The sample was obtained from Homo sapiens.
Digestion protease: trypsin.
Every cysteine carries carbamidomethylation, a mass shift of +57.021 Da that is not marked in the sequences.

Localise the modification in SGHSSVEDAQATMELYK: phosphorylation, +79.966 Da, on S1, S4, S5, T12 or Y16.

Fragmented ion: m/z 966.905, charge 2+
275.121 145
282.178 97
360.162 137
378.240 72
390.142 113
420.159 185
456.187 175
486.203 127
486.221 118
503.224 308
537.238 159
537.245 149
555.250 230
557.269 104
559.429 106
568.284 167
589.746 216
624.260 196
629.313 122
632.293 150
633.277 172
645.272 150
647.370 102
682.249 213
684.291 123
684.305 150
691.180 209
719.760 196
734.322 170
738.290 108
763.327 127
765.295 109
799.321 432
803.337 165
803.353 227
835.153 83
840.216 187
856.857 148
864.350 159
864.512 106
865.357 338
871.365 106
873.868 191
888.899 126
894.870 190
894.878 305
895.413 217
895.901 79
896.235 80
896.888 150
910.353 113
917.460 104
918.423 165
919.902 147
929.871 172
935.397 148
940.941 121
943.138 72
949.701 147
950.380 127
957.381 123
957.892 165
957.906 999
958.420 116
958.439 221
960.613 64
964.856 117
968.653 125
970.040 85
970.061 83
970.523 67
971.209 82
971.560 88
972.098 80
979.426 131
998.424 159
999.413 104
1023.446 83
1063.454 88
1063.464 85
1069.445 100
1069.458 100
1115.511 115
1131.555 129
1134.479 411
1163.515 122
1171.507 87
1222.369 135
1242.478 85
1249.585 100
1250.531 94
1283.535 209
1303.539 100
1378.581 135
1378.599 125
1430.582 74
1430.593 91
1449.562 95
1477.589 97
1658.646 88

The site is Y16, and the peptide is written SGHSSVEDAQATMELY(ph)K. y2 at 390.142, y3 at 503.224 and b14 at 1430.582: consistent with Y16, not with T12. A modification at Y16 accounts for y3 at 503.224, b8 at 799.321 and y9 at 1134.479, whereas one at S5 does not. Y16, not S4, is consistent with y3 at 503.224, b8 at 799.321 and y9 at 1134.479.

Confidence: 0.99
Fragment annotation: precursor-H2O++ 957.906, b8 799.321, y9 1134.479, y3 503.224, y15++ 894.878, b6 555.250, b13-H2O 1283.535, b5 456.187, y6 864.350, b10 998.424, b6-H2O 537.245, y7 935.397, y11 1378.581, y3-NH3 486.203, b15-H2O++ 763.327, b7 684.291, y2 390.142, b11 1069.458, y8 1063.454, b14 1430.582